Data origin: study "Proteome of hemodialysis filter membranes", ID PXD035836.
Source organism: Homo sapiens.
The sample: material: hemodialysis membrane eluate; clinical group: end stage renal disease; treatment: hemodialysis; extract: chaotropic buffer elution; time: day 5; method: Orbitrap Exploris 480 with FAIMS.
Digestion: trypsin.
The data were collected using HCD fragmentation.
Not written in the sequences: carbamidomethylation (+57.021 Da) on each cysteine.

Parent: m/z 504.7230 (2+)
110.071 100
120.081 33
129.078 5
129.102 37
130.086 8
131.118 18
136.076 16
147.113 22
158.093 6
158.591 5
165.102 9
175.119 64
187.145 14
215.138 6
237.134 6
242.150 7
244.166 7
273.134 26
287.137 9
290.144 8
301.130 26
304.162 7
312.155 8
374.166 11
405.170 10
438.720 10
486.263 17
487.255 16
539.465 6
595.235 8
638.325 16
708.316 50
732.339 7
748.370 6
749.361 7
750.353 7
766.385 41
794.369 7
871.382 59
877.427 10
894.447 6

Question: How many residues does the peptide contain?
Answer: 7 residues.

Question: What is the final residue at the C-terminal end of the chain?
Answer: Residue: arginine (R).

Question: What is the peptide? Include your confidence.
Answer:
- HYLMCER: confident, 99%

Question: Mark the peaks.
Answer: 110.071 [immonium H], 136.076 [immonium Y], 158.093 [y1-17], 175.119 [y1], 273.134 [b4^2], 287.137 [y2-17], 301.130 [b2], 304.162 [y2], 595.235 [y4], 708.316 [y5], 871.382 [y6]

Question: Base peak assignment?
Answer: m/z: 110.071 | Ion: immonium H | Description: the immonium ion of histidine

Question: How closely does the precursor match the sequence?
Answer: Referenced to the computed m/z of 504.7231, the error is -0.3 ppm.

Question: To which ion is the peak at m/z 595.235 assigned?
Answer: mz=595.235; ion=y4; description=the last 4 residues (MCER), charge 1+

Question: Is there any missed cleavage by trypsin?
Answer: None present.